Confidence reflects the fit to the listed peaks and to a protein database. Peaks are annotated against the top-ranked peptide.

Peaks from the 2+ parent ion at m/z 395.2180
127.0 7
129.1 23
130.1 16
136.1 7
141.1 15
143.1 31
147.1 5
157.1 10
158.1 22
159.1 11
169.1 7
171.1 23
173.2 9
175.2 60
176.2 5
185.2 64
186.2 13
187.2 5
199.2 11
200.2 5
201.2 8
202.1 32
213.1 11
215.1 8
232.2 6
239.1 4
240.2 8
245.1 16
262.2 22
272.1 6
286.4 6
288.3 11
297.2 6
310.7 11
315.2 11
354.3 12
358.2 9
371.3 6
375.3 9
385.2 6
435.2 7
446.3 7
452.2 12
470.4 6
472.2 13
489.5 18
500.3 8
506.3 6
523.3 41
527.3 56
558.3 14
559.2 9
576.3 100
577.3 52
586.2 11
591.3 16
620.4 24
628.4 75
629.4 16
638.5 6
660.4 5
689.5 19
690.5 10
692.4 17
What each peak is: {"y(1) +R": 175.2, "y(2) +L": 288.3, "y(3) +M(+15.99)": 435.2, "y(5) +GV": 591.3, "y(6) +T": 692.4, "b(2) +PT": 199.2, "y(1)-H2O": 157.1, "y(1)-NH3": 158.1, "a(2)": 171.1}
Leading candidate: PTGVM(+15.99)LR
Match probability: 90%
Mods: oxidation on M5; Elemental formula: C33H60N10O10S; Explained intensity: 16%; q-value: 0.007

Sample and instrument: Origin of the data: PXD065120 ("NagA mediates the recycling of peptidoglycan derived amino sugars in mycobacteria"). Source organism: Mycolicibacterium smegmatis. Experimental condition: material: whole cells; medium: Middlebrook 7H9; time: mid-exponential phase (OD600 0.8); genotype: wild type. The sample was digested using trypsin. MS/MS acquired on Orbitrap Fusion. Fragment masses are of low resolution, good to about 0.5 m/z.